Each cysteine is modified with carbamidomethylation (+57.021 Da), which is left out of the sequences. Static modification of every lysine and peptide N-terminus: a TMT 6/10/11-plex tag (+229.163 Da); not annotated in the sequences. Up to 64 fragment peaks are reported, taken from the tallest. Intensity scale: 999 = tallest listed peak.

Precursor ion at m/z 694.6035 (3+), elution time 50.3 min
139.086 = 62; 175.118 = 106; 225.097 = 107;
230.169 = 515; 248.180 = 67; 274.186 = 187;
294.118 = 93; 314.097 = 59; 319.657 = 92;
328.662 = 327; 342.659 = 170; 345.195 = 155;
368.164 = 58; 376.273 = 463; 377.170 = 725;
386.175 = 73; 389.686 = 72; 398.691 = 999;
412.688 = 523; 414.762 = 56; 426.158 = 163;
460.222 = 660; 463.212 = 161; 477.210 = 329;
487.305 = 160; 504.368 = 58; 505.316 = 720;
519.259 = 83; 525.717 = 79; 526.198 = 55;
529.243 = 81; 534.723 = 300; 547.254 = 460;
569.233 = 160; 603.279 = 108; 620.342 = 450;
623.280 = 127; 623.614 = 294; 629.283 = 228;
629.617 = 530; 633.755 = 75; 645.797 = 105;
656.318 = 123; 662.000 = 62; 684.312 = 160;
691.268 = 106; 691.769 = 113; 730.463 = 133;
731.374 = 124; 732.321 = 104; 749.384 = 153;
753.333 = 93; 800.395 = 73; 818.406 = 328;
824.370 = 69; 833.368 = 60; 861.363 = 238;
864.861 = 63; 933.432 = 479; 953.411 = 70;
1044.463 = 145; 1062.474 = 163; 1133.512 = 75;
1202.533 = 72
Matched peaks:
376.273 → y1
505.316 → y2
620.342 → y3
749.384 → y4
345.195 → b1
460.222 → b2
547.254 → b3
684.312 → b4
342.659 → b4++
426.158 → b5++
526.198 → b7++
487.305 → y2-H2O
731.374 → y4-H2O
818.406 → y5-H3PO4
933.432 → y6-H3PO4
1062.474 → y7-H3PO4
1133.512 → y8-H3PO4
529.243 → b3-H2O
753.333 → b5-H3PO4
377.170 → b5-H3PO4++
824.370 → b6-H3PO4
412.688 → b6-H3PO4++
953.411 → b7-H3PO4
477.210 → b7-H3PO4++
534.723 → b8-H3PO4++
519.259 → a3
656.318 → a4
225.097 → SH internal
230.169 → cleaved tag
Candidate: DDSHS[+79.9663]AEDS[+79.9663]EDEK
Certainty: near certain
PTMs: phosphorylation on S5 and phosphorylation on S9; Molecular formula: C71[13C]8H124N18[15N]2O41P2; Monoisotopic mass: 2080.7917 Da; Error: -1.5 ppm; Share of listed intensity explained: 60%; From protein: Nuclear ubiquitous casein and cyclin-dependent kinase substrate 1 (NUCKS1, Q9H1E3); Location: 71-83; Protein's organism: Homo sapiens; Observed mass: 2080.789 Da; Residues whose order the peaks leave open: A6-E7, D8-S9

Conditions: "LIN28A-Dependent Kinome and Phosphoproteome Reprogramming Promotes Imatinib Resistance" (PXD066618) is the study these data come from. Sample organism: Homo sapiens. Conditions of this sample: material: cells; medium: IMDM with GlutaMAX and 10% fetal bovine serum; extract: pSer/pThr phosphopeptides (Ti4+-IMAC). Proteins were subjected to digestion with trypsin. Fragmentation by HCD; spectra measured on Q Exactive Plus.